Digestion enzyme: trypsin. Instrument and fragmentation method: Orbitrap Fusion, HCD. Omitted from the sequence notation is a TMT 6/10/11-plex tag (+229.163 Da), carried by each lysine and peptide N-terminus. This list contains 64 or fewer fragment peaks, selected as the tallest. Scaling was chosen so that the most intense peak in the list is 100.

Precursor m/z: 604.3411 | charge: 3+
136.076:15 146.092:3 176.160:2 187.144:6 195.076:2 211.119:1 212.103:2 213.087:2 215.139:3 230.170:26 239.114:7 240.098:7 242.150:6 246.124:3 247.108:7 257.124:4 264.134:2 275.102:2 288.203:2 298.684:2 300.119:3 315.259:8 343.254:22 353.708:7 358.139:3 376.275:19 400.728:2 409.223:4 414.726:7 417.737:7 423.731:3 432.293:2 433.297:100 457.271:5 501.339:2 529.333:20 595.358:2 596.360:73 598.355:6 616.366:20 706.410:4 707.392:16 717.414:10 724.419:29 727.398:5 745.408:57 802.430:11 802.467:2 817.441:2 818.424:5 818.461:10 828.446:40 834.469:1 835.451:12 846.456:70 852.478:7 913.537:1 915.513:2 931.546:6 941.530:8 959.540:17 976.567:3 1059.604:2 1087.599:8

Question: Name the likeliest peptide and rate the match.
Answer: IWSETLQQYGK [0.99]

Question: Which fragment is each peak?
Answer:
136.076,imm Y
187.144,internal TL-CO
215.139,internal TL
230.170,cleaved tag
242.150,internal LQ
257.124,internal QQ
298.684,y(3)++
315.259,a(1)+
343.254,b(1)+
376.275,y(1)+
433.297,y(2)+
501.339,a(2)+
529.333,b(2)+
596.360,y(3)+
598.355,b(3)-H2O+
616.366,b(3)+
706.410,y(4)-H2O+
707.392,y(4)-NH3+
717.414,a(4)+
724.419,y(4)+
727.398,b(4)-H2O+
745.408,b(4)+
818.461,a(5)+
828.446,b(5)-H2O+
835.451,y(5)-NH3+
846.456,b(5)+
852.478,y(5)+
931.546,a(6)+
941.530,b(6)-H2O+
959.540,b(6)+
1059.604,a(7)+
1087.599,b(7)+

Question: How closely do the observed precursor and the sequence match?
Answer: Theoretical m/z = 604.3416, thus error = -0.9 ppm.

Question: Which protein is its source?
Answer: RH24570p (CG2907, Q8IGG7), residues 86 to 96 (shared; other genes: 1).

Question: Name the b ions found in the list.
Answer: b1, b2, b3, b4, b5, b6 and b7.